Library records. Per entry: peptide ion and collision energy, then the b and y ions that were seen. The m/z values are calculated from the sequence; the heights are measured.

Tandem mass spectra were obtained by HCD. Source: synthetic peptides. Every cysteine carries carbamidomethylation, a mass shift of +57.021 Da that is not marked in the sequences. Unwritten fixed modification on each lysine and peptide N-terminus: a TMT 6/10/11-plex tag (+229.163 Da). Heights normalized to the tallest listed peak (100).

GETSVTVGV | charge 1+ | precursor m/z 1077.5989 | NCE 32
287.192=8 = b1,
416.234=33 = b2,
517.282=29 = b3,
604.314=81 = b4,
703.382=80 = b5,
804.430=100 = b6,
903.498=44 = b7,
960.520=20 = b8

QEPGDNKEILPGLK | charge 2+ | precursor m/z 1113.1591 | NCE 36
358.229=23 = b1,
376.276=38 = y1,
487.271=32 = b2,
643.434=100 = y4,
678.862=8 = b8^2,
735.476=17 = y9^2,
756.373=30 = b5,
756.518=19 = y5,
791.946=17 = b10^2,
868.983=7 = b12^2,
869.602=7 = y6,
870.027=22 = y12^2,
925.525=8 = b13^2,
934.548=8 = y13^2,
1356.716=13 = b8,
1582.884=19 = b10

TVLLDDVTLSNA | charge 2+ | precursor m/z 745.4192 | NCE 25
204.098=38 = y2,
291.130=48 = y3,
404.214=17 = y4,
430.286=5 = b2,
505.262=10 = y5,
543.370=10 = b3,
656.454=22 = b4,
771.481=17 = b5,
886.508=57 = b6,
985.577=100 = b7,
1086.624=79 = b8,
1199.708=33 = b9,
1286.740=24 = b10

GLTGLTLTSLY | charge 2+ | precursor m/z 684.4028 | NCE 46
182.081=6 = y1,
287.192=10 = b1,
295.165=2 = y2,
400.276=18 = b2,
501.323=24 = b3,
558.345=100 = b4,
671.429=86 = b5,
772.477=66 = b6,
885.561=5 = b7,
986.608=1 = b8

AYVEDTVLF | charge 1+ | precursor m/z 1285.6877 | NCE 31
301.207=21 = b1,
464.271=43 = b2,
563.339=35 = b3,
692.382=30 = b4,
807.409=100 = b5,
908.456=81 = b6,
1007.525=59 = b7,
1120.609=33 = b8

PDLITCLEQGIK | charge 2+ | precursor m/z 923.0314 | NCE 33
376.276=72 = y1,
442.250=100 = b2,
489.360=11 = y2,
546.381=33 = y3,
555.334=41 = b3,
668.418=52 = b4,
674.440=29 = y4,
769.466=16 = b5,
803.482=17 = y5,
916.567=12 = y6,
929.496=16 = b6,
1042.580=12 = b7,
1076.597=15 = y7,
1171.623=17 = b8,
1177.645=38 = y8,
1290.729=16 = y9,
1299.682=10 = b9,
1356.703=7 = b10,
1403.813=26 = y10,
1469.787=11 = b11

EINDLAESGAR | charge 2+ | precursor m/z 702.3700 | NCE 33
175.119=28 = y1,
303.178=3 = y3,
359.213=39 = b1,
390.210=27 = y4,
472.297=15 = b2,
519.252=3 = y5,
586.340=8 = b3,
590.289=4 = y6,
701.367=91 = b4,
703.373=100 = y7,
814.451=18 = b5,
818.400=5 = y8,
885.488=18 = b6,
932.443=18 = y9,
1014.531=20 = b7,
1045.527=29 = y10,
1101.562=7 = b8,
1229.621=10 = b10

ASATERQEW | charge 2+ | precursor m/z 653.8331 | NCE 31
205.097=18 = y1,
301.207=29 = b1,
334.140=3 = y2,
388.239=15 = b2,
423.238=24 = b6^2,
459.276=9 = b3,
487.267=14 = b7^2,
551.788=100 = b8^2,
560.324=22 = b4,
618.299=16 = y4,
689.367=32 = b5,
845.468=5 = b6,
848.390=4 = y6,
919.427=16 = y7,
1006.459=58 = y8

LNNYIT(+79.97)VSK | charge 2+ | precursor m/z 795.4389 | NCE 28
343.254=47 = b1,
376.276=57 = y1,
457.297=20 = b2,
463.308=82 = y2,
562.376=100 = y3,
571.340=34 = b3,
734.403=51 = b4,
743.390=11 = y4,
847.488=46 = b5,
856.474=6 = y5,
1019.538=9 = y6,
1247.623=8 = y8

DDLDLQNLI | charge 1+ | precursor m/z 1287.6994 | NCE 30
345.197=14 = b1,
460.224=32 = b2,
573.308=16 = b3,
688.335=100 = b4,
801.419=47 = b5,
929.478=60 = b6,
1043.521=65 = b7,
1156.605=70 = b8

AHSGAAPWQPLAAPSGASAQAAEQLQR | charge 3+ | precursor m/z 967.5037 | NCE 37
175.119=7 = y1,
291.664=4 = b4^2,
301.207=5 = b1,
303.178=3 = y2,
327.182=14 = b5^2,
362.701=31 = b6^2,
411.227=13 = b7^2,
416.262=3 = y3,
438.266=11 = b2,
504.267=10 = b8^2,
525.298=8 = b3,
544.320=11 = y4,
568.296=46 = b9^2,
582.320=9 = b4,
616.822=14 = b10^2,
653.357=43 = b5,
673.363=7 = y5,
707.358=4 = y14^2,
724.394=100 = b6,
744.400=8 = y6,
815.437=11 = y7,
821.447=3 = b7,
943.496=8 = y8,
1007.526=13 = b8,
1014.533=7 = y9,
1101.565=12 = y10,
1135.585=24 = b9,
1172.602=4 = y11,
1229.623=7 = y12,
1316.655=8 = y13,
1345.721=2 = b11,
1413.708=57 = y14,
1416.759=2 = b12,
1484.745=13 = y15,
1487.796=1 = b13,
1555.782=8 = y16,
1668.866=1 = y17,
1765.919=7 = y18

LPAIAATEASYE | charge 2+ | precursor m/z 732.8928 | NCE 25
148.060=14 = y1,
311.124=100 = y2,
343.254=16 = b1,
398.156=26 = y3,
469.193=14 = y4,
511.344=9 = b3,
598.235=5 = y5,
624.428=35 = b4,
695.465=37 = b5,
699.283=5 = y6,
766.502=58 = b6,
867.550=35 = b7,
996.593=26 = b8,
1067.630=42 = b9,
1154.662=40 = b10

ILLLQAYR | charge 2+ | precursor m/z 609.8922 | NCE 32
175.119=59 = y1,
338.182=6 = y2,
343.254=61 = b1,
409.219=8 = y3,
456.338=34 = b2,
537.278=11 = y4,
569.422=52 = b3,
650.362=22 = y5,
682.506=40 = b4,
763.446=35 = y6,
810.565=46 = b5,
876.530=100 = y7,
881.602=57 = b6,
1044.666=22 = b7

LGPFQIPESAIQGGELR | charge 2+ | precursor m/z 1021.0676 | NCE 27
175.119=21 = y1,
288.203=39 = y2,
343.254=74 = b1,
400.276=35 = b2,
474.267=3 = y4,
497.328=2 = b3,
531.289=11 = y5,
644.397=13 = b4,
659.347=10 = y6,
772.456=40 = b5,
821.433=3 = y15^2,
843.468=4 = y8,
849.944=12 = y16^2,
885.540=100 = b6,
930.500=23 = y9,
982.592=3 = b7,
1111.635=13 = b8,
1156.596=84 = y11,
1269.680=15 = y12,
1382.788=6 = b11,
1397.738=5 = y13,
1510.847=3 = b12,
1641.859=7 = y15,
1698.881=11 = y16,
1753.932=5 = b15